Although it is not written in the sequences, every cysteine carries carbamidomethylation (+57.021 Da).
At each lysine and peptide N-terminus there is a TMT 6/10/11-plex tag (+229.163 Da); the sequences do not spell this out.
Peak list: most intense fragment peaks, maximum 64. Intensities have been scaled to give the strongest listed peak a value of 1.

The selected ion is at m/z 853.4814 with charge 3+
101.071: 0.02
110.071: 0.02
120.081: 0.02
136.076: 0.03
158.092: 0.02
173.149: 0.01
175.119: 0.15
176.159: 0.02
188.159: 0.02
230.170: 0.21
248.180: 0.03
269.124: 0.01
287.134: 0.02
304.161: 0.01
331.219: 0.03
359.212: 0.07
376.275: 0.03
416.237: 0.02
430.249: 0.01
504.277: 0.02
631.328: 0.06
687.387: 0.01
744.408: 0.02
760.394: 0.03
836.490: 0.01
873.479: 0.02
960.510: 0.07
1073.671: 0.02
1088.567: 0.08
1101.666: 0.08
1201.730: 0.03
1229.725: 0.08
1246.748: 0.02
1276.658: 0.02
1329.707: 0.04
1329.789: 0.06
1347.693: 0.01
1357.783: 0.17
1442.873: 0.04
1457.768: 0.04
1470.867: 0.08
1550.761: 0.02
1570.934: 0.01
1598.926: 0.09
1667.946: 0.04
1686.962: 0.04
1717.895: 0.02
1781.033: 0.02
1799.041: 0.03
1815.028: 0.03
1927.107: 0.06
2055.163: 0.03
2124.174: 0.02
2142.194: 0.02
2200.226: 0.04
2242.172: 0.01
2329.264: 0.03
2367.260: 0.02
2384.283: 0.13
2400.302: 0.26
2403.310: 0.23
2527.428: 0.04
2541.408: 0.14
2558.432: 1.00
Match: EGSQLKQQIQSIQQSIER
Probability correct: 99%
Modified residues: only the fixed ones
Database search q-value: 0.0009
Source protein: NHP2-like protein 1 (SNU13, P55769)
Organism: Homo sapiens
Observed mass: 2557.422 Da
Peak identities:
101.071: 0.02 [imm(Q)]
110.071: 0.02 [unassigned]
120.081: 0.02 [unassigned]
136.076: 0.03 [unassigned]
158.092: 0.02 [y1-NH3]
173.149: 0.01 [unassigned]
175.119: 0.15 [y1]
176.159: 0.02 [unassigned]
188.159: 0.02 [unassigned]
230.170: 0.21 [intact tag]
248.180: 0.03 [unassigned]
269.124: 0.01 [unassigned]
287.134: 0.02 [y2-NH3]
304.161: 0.01 [y2]
331.219: 0.03 [a1]
359.212: 0.07 [b1]
376.275: 0.03 [unassigned]
416.237: 0.02 [b2]
430.249: 0.01 [unassigned]
504.277: 0.02 [y4]
631.328: 0.06 [b4]
687.387: 0.01 [unassigned]
744.408: 0.02 [b5]
760.394: 0.03 [y6]
836.490: 0.01 [unassigned]
873.479: 0.02 [y7]
960.510: 0.07 [y8]
1073.671: 0.02 [a6]
1088.567: 0.08 [y9]
1101.666: 0.08 [b6]
1201.730: 0.03 [a7]
1229.725: 0.08 [b7]
1246.748: 0.02 [unassigned]
1276.658: 0.02 [unassigned]
1329.707: 0.04 [y11]
1329.789: 0.06 [a8]
1347.693: 0.01 [unassigned]
1357.783: 0.17 [b8]
1442.873: 0.04 [a9]
1457.768: 0.04 [y12]
1470.867: 0.08 [b9]
1550.761: 0.02 [unassigned]
1570.934: 0.01 [a10]
1598.926: 0.09 [b10]
1667.946: 0.04 [b11-H2O]
1686.962: 0.04 [unassigned]
1717.895: 0.02 [unassigned]
1781.033: 0.02 [b12-H2O]
1799.041: 0.03 [b12]
1815.028: 0.03 [y13]
1927.107: 0.06 [b13]
2055.163: 0.03 [b14]
2124.174: 0.02 [b15-H2O]
2142.194: 0.02 [b15]
2200.226: 0.04 [y17]
2242.172: 0.01 [unassigned]
2329.264: 0.03 [unassigned]
2367.260: 0.02 [unassigned]
2384.283: 0.13 [unassigned]
2400.302: 0.26 [unassigned]
2403.310: 0.23 [unassigned]
2527.428: 0.04 [unassigned]
2541.408: 0.14 [unassigned]
2558.432: 1.00 [precursor]

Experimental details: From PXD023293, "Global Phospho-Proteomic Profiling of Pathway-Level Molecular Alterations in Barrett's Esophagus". Organism(s): Homo sapiens. Protease for the digest: trypsin. The instrument used was Q Exactive HF-X. Fragments with a clear isotope pattern were recalculated as singly charged ions.